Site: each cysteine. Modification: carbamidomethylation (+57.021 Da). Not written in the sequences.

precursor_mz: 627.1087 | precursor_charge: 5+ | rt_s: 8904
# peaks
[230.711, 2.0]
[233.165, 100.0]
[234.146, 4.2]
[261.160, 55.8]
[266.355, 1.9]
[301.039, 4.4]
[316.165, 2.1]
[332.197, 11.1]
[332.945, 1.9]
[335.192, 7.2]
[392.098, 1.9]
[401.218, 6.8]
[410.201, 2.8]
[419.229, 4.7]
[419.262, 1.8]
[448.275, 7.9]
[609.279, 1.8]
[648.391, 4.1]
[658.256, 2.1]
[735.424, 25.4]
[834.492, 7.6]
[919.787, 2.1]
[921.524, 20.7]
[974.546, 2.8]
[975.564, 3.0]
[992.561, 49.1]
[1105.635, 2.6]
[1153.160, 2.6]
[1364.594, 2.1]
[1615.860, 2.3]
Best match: SHHP[Oxidation]GDFTPAMHASLDKFFASVSTVLTSK
Posterior probability: 0.75
Could also be: SHHPGDFTPAM[Oxidation]HASLDKFFASVSTVLTSK (prob. 0.10)
Neutral mass: 3130.507 Da
Ion assignments for the leading candidate: {"234.146": "y2", "335.192": "y3", "448.275": "y4", "648.391": "y6", "735.424": "y7", "834.492": "y8", "921.524": "y9", "992.561": "y10", "974.546": "y10-H2O"}

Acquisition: Material from Rattus norvegicus was analysed. The study asks whether inhaled delta-9-tetrahydrocannabinol (THC) changes the protein cargo of extracellular vesicles circulating in rat cerebrospinal fluid. Male and female rats received acute (single 1 h session) or chronic (14 days) aerosolized THC or vehicle; CSF from 3 rats of the same sex and treatment was pooled per sample and EVs were analysed by label-free proteomics. Sample details: strain: Wistar; material: cerebrospinal fluid extracellular vesicles; extract: size-exclusion EV isolation, RIPA lysis, tryptic digest. Digestion: trypsin. Instrument for these spectra: Q Exactive HF-X.